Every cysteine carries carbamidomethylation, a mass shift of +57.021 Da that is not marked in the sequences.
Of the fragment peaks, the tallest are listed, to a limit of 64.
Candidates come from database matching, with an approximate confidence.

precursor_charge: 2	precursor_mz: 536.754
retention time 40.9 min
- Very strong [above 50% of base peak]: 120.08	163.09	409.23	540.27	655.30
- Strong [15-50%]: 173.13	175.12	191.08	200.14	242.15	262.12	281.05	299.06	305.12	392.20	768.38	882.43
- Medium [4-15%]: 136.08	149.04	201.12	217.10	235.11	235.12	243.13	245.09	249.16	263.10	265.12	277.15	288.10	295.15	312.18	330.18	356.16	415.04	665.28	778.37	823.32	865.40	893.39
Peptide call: [Carbamyl]-FNIDMPHR
How sure: 99%
Monoisotopic mass: 1071.4920 Da
Cleavages seen: 7 of 7
From protein: Protein kinase C delta type (PRKCD, Q05655)
Organism: Homo sapiens
Precursor neutral mass: 1071.493 Da
Assignments: y1 at 175.12 | y2 at 312.18 | y3 at 409.23 | y4 at 540.27 | y5 at 655.30 | y6 at 768.38 | y7 at 882.43 | b1 at 191.08 | b2 at 305.12 | y2-NH3 at 295.15 | y3-NH3 at 392.20 | y7-NH3 at 865.40 | b2-NH3 at 288.10 | a1 at 163.09 | int PH at 235.12 | immonium F at 120.08

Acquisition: Biological source: Homo sapiens. Conditions of this sample: clinical group: histologically normal; time: adult; material: monocytes; extract: basic reversed-phase peptide fractionation; method: basic reversed-phase fractionation, LTQ Orbitrap Elite; fraction: 10. Digestion was done with trypsin. Fragmented by HCD.